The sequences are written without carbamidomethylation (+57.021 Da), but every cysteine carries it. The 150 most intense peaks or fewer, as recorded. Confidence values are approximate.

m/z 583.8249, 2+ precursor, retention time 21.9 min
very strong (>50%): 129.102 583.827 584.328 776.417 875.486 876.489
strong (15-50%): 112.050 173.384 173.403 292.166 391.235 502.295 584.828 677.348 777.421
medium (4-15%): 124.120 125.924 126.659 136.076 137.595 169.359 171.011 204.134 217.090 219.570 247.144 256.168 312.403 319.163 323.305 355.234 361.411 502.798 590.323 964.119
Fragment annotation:
- y2 +GK, 204.134
- y3 +N[Deamidated], 319.163
- y7, 677.348
- y8 +V, 776.417
- y9 +V, 875.486
- y10²⁺ +K, 502.295
- b2 +YK, 292.166
- b3 +V, 391.235
- y1-H2O, 129.102
- prec²⁺, 583.827
- imm. Y, 136.076
- y10²⁺ isotope, 502.798
- prec²⁺ isotope, 584.328
- prec²⁺ 2nd isotope, 584.828
- y8 isotope, 777.421
- y9 isotope, 876.489
Assignment: YKVVSGLTN[Deamidated]GK [95%]
Molecular formula: C52H87N13O17; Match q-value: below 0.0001; Species: Ferrimicrobium acidiphilum; Observed mass: 1165.635 Da; Residues the ladder does not order: S5-T8, G10-K11

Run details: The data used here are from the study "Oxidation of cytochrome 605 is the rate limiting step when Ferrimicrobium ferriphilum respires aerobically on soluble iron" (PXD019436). organism=Ferrimicrobium acidiphilum DSM 19497. Recorded for this sample: run type: fraction series; strain: DSM 19497; material: cells; fraction: basic reverse phase fraction 08. Proteolysis was carried out with trypsin. Note that the data were acquired on Orbitrap Fusion with HCD fragmentation.